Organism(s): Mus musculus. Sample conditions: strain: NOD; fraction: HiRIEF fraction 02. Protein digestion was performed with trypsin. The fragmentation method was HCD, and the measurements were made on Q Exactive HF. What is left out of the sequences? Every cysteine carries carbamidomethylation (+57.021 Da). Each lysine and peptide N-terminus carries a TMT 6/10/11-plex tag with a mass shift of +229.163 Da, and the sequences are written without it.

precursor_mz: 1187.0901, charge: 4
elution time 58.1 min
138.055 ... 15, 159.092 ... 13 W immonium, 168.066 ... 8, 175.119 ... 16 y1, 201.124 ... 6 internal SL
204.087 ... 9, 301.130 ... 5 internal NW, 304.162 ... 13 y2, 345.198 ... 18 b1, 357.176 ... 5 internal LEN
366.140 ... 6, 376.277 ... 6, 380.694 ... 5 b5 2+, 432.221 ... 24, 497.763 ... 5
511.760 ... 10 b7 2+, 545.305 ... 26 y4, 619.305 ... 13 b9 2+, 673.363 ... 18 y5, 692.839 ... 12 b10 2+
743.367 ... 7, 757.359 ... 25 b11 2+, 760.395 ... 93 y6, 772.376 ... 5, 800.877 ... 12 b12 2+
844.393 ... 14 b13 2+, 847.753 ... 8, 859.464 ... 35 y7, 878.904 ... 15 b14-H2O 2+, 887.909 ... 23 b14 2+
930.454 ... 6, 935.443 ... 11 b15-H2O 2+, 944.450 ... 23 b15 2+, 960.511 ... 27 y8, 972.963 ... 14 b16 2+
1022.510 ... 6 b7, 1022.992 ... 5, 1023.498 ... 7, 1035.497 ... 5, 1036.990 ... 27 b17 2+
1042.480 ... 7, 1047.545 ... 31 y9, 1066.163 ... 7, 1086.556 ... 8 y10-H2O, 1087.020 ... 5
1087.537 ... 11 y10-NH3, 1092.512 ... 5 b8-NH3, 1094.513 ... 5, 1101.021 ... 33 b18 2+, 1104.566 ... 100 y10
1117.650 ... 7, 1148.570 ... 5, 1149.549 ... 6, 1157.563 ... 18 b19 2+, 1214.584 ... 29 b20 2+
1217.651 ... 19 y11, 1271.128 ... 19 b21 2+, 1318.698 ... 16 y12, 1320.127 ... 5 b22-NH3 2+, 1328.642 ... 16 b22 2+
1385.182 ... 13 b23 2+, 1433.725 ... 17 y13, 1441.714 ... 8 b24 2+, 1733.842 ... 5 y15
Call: DSGRDYVSQFESSSLGQQLNLN[Deamidated]LLENWDTLGSTVSQLQER via the M+1 peak
Match confidence: highly likely, 90%
Also possible: none close
PTMs: deamidation on N22; Explained intensity: 84%; Protein match: Apolipoprotein A-I (Apoa1, Q00623); Residues: 47-86; Order not fixed by the main ion series: S2-D5, Y6-V7, S8-Q9, N26-W27, L37-Q38